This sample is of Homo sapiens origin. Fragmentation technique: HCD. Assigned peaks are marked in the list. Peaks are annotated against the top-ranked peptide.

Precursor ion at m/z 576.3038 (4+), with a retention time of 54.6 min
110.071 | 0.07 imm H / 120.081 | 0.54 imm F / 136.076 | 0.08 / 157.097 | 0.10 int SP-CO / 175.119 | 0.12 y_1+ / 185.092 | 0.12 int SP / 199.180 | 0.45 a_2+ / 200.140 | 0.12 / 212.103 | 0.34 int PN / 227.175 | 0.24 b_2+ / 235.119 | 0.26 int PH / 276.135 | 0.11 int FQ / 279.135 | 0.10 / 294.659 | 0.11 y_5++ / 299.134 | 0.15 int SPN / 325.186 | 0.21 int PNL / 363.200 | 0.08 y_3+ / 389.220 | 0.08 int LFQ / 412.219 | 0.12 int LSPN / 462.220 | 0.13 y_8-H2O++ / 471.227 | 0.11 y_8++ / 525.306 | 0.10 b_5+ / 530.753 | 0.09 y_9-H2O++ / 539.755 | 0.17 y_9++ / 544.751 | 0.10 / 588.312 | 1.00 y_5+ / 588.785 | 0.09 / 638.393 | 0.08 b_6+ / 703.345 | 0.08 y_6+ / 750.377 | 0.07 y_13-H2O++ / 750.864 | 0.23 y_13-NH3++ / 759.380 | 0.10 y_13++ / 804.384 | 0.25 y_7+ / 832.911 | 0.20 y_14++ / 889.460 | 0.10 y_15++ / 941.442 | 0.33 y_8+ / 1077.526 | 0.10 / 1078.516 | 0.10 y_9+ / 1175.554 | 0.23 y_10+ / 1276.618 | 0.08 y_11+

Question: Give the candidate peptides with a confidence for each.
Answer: ILSPNLFQLTPHHTDPQTSR (confident, 99%)

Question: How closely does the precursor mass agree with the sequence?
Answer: That is an error of -0.2 ppm, since the calculated m/z is 576.3039.

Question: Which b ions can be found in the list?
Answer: b2, b5 and b6.

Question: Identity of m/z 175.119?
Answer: The ion y_1+ accounts for m/z 175.119: the last residue (R), charge 1+.

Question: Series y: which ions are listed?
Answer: y1, y3, y5, y6, y7, y8, y9, y10, y11, y13, y14 and y15.